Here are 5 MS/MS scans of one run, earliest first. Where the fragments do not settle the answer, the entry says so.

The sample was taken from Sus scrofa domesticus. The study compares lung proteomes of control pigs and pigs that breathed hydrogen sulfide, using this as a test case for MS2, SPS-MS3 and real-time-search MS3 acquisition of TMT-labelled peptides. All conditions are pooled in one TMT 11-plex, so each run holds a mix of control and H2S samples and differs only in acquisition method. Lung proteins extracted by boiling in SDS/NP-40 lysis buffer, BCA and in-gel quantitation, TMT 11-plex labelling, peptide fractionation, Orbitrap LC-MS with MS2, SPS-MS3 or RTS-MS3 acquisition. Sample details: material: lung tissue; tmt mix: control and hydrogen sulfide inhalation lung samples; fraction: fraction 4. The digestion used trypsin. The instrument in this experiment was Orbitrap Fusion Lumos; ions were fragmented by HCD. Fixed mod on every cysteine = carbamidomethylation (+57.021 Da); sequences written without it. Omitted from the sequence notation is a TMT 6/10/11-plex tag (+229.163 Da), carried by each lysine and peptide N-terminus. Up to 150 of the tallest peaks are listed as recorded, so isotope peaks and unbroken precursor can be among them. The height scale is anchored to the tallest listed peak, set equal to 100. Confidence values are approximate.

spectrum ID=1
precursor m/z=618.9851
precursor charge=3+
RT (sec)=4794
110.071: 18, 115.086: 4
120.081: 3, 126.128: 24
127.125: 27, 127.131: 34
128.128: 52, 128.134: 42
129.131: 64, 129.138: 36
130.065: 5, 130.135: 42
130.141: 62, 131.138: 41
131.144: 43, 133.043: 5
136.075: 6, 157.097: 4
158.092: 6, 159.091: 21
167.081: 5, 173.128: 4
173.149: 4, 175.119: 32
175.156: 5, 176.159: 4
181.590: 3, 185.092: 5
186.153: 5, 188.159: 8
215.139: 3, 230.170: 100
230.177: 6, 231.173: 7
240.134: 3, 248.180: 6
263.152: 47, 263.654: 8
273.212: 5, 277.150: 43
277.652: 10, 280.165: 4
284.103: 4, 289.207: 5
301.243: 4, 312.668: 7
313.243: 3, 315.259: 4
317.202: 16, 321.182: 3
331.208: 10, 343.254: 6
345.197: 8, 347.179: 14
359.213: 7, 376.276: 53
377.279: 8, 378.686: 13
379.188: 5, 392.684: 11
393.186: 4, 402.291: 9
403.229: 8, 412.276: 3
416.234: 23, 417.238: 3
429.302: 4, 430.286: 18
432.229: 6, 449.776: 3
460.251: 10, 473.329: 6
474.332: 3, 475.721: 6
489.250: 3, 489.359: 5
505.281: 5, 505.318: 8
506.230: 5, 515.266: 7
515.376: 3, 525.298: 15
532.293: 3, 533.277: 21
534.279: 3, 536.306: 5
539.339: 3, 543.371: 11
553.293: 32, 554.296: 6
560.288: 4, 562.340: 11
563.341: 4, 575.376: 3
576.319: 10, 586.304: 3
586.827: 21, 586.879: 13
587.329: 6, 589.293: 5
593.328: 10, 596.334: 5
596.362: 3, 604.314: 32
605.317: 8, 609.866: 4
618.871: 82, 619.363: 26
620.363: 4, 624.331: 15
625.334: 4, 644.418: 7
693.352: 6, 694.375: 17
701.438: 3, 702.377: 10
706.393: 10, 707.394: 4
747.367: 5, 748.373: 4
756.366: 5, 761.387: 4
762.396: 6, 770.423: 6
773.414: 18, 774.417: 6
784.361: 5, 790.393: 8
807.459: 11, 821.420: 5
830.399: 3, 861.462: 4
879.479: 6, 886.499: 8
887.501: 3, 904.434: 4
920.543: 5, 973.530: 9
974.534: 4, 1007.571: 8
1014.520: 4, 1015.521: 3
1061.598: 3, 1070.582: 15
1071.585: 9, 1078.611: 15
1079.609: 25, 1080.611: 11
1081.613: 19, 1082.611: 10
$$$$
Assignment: EGHACPSLALEEGVR isolated at M+1
Conf.: 99%
Also possible: none found
Matched intensity: 51%
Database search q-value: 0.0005
Residues whose order the peaks leave open: G13-V14
Assigned peaks:
m/z 230.17: whole tag
m/z 129.13: tag reporter
m/z 130.14: tag reporter
m/z 128.13: tag reporter
m/z 131.14: tag reporter
m/z 277.15: b3(2+)
m/z 128.13: tag reporter
m/z 130.14: tag reporter
m/z 131.14: tag reporter
m/z 129.14: tag reporter
m/z 127.13: tag reporter
m/z 175.12: y1
m/z 553.29: b3
m/z 127.13: tag reporter
m/z 126.13: tag reporter
m/z 416.23: b2
m/z 110.07: Imm-H
m/z 773.41: y7
m/z 624.33: b4
m/z 1070.58: y10
m/z 525.30: a3
m/z 392.68: b5(2+)
m/z 331.21: y3
m/z 277.65: b3(2+) isotope
m/z 702.38: y6
m/z 460.25: y4
m/z 1071.59: y10 isotope
m/z 973.53: y9
m/z 886.50: y8
m/z 359.21: b1
m/z 231.17: whole tag isotope
m/z 312.67: b4(2+)
m/z 475.72: b7-H2O(2+)
m/z 554.30: b3 isotope
m/z 774.42: y7 isotope
m/z 158.09: y1-NH3
m/z 596.33: a4
m/z 133.04: Imm-C(cam)
m/z 756.37: a5
m/z 589.29: y5
m/z 784.36: b5
m/z 974.53: y9 isotope
m/z 393.19: b5(2+) isotope
m/z 625.33: b4 isotope
m/z 417.24: b2 isotope
m/z 887.50: y8 isotope

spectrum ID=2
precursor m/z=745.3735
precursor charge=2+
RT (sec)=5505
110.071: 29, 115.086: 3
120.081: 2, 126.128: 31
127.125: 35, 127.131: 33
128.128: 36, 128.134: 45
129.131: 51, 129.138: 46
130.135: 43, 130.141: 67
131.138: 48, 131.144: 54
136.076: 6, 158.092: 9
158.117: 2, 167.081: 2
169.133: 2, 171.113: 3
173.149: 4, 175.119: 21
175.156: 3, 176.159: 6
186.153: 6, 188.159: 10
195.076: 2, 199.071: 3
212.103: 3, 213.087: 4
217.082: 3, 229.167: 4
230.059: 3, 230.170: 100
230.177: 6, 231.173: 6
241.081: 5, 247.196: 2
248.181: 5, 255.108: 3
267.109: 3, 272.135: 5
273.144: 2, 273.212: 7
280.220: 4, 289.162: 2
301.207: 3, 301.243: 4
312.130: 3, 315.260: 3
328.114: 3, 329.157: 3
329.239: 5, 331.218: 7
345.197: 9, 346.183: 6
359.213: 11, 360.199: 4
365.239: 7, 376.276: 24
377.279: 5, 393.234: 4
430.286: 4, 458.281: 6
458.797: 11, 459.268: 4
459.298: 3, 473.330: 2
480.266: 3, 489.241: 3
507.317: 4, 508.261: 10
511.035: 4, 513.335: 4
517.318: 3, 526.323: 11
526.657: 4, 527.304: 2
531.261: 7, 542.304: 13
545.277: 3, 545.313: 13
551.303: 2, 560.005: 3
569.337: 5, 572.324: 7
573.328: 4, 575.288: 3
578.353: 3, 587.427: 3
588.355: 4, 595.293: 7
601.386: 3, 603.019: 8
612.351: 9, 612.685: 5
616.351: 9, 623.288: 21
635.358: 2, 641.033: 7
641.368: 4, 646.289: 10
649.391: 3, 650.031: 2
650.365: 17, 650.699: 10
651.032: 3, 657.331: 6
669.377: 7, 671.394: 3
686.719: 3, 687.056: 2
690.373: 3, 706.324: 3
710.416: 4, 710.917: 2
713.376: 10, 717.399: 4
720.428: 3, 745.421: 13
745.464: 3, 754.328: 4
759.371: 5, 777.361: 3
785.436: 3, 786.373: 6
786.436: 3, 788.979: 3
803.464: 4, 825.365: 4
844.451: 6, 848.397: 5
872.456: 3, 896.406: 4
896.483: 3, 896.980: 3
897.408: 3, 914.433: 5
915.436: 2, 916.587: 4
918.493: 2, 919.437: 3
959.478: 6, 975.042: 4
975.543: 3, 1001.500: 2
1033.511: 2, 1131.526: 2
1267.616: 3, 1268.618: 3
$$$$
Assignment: EGN(+0.98)DILEEANR
Conf.: 65%
Also possible: YDDMASAMK (prob. 15%); anything else (prob. 20%)
The evidence is split between these peptides.
Assigned peaks under the best match:
m/z 230.17: whole tag
m/z 130.14: tag reporter
m/z 131.14: tag reporter
m/z 129.13: tag reporter
m/z 131.14: tag reporter
m/z 129.14: tag reporter
m/z 128.13: tag reporter
m/z 130.14: tag reporter
m/z 128.13: tag reporter
m/z 127.13: tag reporter
m/z 127.13: tag reporter
m/z 126.13: tag reporter
m/z 175.12: y1
m/z 359.21: b1
m/z 646.29: b4
m/z 158.09: y1-NH3
m/z 531.26: b3
m/z 331.22: a1
m/z 844.45: y7
m/z 959.48: y8
m/z 231.17: whole tag isotope
m/z 759.37: b5
m/z 272.14: y2-NH3
m/z 360.20: y3
m/z 872.46: b6
m/z 489.24: y4
m/z 1001.50: b7
m/z 1131.53: y10
m/z 289.16: y2

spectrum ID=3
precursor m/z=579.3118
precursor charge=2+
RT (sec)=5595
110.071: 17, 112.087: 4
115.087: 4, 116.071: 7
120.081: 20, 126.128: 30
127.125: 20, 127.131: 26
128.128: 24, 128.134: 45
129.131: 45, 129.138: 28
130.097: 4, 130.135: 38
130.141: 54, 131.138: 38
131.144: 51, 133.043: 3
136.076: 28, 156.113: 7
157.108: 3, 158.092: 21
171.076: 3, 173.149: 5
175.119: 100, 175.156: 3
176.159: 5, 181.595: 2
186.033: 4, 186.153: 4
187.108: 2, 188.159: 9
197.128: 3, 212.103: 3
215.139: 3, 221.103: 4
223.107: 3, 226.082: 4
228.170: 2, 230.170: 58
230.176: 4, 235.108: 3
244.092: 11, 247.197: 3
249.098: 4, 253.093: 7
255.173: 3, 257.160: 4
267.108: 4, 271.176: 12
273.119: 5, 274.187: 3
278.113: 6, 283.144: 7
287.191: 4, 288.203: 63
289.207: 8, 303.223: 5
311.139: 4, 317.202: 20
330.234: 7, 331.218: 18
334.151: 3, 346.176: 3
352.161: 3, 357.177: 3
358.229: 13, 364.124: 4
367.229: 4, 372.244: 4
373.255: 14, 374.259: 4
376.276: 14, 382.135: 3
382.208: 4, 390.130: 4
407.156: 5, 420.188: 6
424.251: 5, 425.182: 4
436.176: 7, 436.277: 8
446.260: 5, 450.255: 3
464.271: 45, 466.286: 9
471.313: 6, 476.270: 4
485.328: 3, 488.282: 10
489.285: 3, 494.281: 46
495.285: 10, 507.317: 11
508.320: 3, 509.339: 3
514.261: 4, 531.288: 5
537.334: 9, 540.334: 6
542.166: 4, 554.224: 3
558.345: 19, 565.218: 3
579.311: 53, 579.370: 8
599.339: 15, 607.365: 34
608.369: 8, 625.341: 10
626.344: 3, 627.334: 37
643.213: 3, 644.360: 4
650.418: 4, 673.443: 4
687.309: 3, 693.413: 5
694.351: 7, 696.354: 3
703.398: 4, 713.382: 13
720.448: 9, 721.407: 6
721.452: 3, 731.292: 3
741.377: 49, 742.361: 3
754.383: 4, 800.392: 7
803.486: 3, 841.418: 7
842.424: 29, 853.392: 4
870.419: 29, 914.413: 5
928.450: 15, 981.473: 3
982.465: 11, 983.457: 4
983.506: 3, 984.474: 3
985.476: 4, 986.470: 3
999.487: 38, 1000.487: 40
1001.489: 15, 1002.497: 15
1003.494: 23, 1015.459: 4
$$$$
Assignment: SFYNELR
Conf.: 98%
Also possible: none found
Mass error: +0.9 ppm
Matched intensity: 58%
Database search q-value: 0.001
Residues whose order the peaks leave open: none
Assigned peaks:
m/z 175.12: y1
m/z 288.20: y2
m/z 230.17: whole tag
m/z 130.14: tag reporter
m/z 579.31: prec(2+)
m/z 131.14: tag reporter
m/z 741.38: b4
m/z 128.13: tag reporter
m/z 464.27: b2
m/z 129.13: tag reporter
m/z 131.14: tag reporter
m/z 130.14: tag reporter
m/z 627.33: b3
m/z 126.13: tag reporter
m/z 870.42: b5
m/z 842.42: a5
m/z 136.08: Imm-Y
m/z 129.14: tag reporter
m/z 127.13: tag reporter
m/z 128.13: tag reporter
m/z 158.09: y1-NH3
m/z 127.13: tag reporter
m/z 120.08: Imm-F
m/z 317.20: b1
m/z 599.34: a3
m/z 713.38: a4
m/z 271.18: y2-NH3
m/z 289.21: y2 isotope
m/z 436.28: a2
m/z 694.35: y5
m/z 841.42: y6
m/z 446.26: b2-H2O
m/z 407.16: YNE internal
m/z 531.29: y4
m/z 514.26: y4-NH3
m/z 112.09: Imm-R-NH3
m/z 425.18: FYN internal
m/z 853.39: b5-NH3
m/z 983.51: b6
m/z 357.18: NEL internal
m/z 554.22: FYNE internal
m/z 157.11: y1-H2O

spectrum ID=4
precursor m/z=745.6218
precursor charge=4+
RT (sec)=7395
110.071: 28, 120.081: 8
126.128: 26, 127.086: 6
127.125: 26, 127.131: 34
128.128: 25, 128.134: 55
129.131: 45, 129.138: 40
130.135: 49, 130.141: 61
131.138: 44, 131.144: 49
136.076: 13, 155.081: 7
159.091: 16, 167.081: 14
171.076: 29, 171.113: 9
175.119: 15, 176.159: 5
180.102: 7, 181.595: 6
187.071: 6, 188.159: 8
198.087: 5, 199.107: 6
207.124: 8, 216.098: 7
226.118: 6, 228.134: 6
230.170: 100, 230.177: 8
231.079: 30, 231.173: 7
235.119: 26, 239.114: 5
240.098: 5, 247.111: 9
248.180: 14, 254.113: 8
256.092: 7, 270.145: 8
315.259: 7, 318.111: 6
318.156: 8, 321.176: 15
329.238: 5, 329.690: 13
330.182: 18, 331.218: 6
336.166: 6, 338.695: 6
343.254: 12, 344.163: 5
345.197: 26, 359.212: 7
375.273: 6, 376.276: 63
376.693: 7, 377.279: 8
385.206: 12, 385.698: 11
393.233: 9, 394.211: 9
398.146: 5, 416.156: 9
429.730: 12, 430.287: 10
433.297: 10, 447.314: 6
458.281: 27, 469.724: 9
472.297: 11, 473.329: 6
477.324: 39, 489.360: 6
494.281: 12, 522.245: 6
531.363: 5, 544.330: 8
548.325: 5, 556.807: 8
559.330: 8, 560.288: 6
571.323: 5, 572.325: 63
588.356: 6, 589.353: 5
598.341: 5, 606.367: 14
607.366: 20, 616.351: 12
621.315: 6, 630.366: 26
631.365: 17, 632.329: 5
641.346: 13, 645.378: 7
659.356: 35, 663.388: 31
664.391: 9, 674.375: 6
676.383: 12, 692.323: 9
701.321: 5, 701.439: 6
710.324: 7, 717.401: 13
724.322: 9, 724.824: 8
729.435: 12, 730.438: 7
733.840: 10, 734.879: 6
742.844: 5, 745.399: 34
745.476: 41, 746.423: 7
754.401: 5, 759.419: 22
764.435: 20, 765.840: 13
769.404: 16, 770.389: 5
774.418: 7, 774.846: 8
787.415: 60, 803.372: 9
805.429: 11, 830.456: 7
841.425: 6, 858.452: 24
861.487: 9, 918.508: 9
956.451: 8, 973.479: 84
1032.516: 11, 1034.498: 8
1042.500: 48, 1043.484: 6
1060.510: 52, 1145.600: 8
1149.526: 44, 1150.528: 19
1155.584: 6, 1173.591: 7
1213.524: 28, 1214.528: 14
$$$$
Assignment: YTLM(+15.99)DNDDPHTWVVQGPTGETK isolated at M+1
Conf.: 98%
Also possible: none found
Matched intensity: 44%
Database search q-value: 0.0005
Residues whose order the peaks leave open: D5-D8, P9-H10, W12-Q15
Assigned peaks:
m/z 230.17: whole tag
m/z 376.28: y1
m/z 130.14: tag reporter
m/z 128.13: tag reporter
m/z 131.14: tag reporter
m/z 130.14: tag reporter
m/z 129.13: tag reporter
m/z 1149.53: b8-CH4SO
m/z 131.14: tag reporter
m/z 129.14: tag reporter
m/z 477.32: y2
m/z 127.13: tag reporter
m/z 663.39: y4
m/z 110.07: Imm-H
m/z 1213.52: b8
m/z 126.13: tag reporter
m/z 127.13: tag reporter
m/z 128.13: tag reporter
m/z 607.37: b3
m/z 764.44: y5
m/z 1150.53: b8-CH4SO isotope
m/z 159.09: Imm-W
m/z 1214.53: b8 isotope
m/z 606.37: y3
m/z 765.84: b11-H2O(2+)
m/z 136.08: Imm-Y
m/z 494.28: b2
m/z 805.43: b5-CH4SO
m/z 393.23: b1
m/z 724.32: b10(2+)
m/z 664.39: y4 isotope
m/z 918.51: y7
m/z 861.49: y6
m/z 724.82: b10(2+) isotope
m/z 774.85: b11(2+)
m/z 377.28: y1 isotope
m/z 1034.50: b7-CH4SO
m/z 318.16: PHT-H2O internal
m/z 231.17: whole tag isotope
m/z 645.38: y4-H2O
m/z 588.36: y3-H2O
m/z 621.32: PHTWV internal
m/z 336.17: PHT internal
m/z 522.25: PHTW internal
m/z 754.40: b4

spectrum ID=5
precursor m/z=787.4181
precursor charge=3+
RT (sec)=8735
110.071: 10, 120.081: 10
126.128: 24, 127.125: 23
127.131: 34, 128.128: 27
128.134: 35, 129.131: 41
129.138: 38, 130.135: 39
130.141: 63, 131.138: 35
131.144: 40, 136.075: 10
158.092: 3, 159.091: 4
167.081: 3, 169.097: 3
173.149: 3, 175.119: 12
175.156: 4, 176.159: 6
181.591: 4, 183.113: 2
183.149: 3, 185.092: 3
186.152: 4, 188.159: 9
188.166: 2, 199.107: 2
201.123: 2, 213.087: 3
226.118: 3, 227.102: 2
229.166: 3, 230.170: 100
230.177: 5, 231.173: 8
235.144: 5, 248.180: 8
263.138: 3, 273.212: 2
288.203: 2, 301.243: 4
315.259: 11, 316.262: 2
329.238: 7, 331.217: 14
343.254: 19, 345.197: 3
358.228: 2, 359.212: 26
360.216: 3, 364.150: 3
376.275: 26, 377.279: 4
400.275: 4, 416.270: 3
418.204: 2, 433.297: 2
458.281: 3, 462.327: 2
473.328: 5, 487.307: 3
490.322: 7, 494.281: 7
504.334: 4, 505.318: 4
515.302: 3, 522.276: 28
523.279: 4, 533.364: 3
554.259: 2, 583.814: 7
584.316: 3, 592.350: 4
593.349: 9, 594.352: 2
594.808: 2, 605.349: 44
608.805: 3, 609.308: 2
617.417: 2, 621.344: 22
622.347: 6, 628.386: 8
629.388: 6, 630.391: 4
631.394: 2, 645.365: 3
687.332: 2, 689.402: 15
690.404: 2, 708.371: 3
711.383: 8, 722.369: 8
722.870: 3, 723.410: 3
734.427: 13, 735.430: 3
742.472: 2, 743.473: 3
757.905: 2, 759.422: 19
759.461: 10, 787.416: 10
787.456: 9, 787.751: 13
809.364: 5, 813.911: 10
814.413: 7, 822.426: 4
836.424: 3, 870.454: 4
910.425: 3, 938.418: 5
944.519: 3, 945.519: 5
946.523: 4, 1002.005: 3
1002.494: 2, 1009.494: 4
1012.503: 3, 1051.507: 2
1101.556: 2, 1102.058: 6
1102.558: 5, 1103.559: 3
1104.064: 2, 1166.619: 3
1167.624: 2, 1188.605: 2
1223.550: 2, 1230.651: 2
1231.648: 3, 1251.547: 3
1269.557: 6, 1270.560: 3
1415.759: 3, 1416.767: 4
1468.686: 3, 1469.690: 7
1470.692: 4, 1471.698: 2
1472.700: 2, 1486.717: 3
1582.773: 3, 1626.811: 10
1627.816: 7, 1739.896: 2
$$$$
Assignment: EYVLPSFEVQVEPSEK + a sodium ion in place of a proton (+21.982 Da) (site open)
Conf.: 90%
Also possible: none found
Assigned peaks:
m/z 230.17: whole tag
m/z 130.14: tag reporter
m/z 129.13: tag reporter
m/z 131.14: tag reporter
m/z 130.14: tag reporter
m/z 129.14: tag reporter
m/z 128.13: tag reporter
m/z 131.14: tag reporter
m/z 127.13: tag reporter
m/z 522.28: b2
m/z 128.13: tag reporter
m/z 376.28: y1
m/z 359.21: b1
m/z 126.13: tag reporter
m/z 127.13: tag reporter
m/z 621.34: b3
m/z 689.40: y4
m/z 331.22: a1
m/z 734.43: b4
m/z 787.75: prec(3+) isotope
m/z 787.42: prec(3+)
m/z 1626.81: y12
m/z 813.91: y12(2+)
m/z 120.08: Imm-F
m/z 136.08: Imm-Y
m/z 593.35: a3
m/z 231.17: whole tag isotope
m/z 494.28: a2
m/z 1627.82: y12 isotope
m/z 814.41: y12(2+) isotope
m/z 583.81: y8(2+)
m/z 622.35: b3 isotope
m/z 505.32: y2
m/z 870.45: y13(2+)
m/z 592.35: y3
m/z 523.28: b2 isotope
m/z 377.28: y1 isotope
m/z 1166.62: y8
m/z 364.15: SFE internal
m/z 584.32: y8(2+) isotope
m/z 735.43: b4 isotope
m/z 487.31: y2-H2O
m/z 360.22: b1 isotope
m/z 1167.62: y8 isotope
m/z 594.35: a3 isotope
m/z 690.40: y4 isotope
m/z 1739.90: y13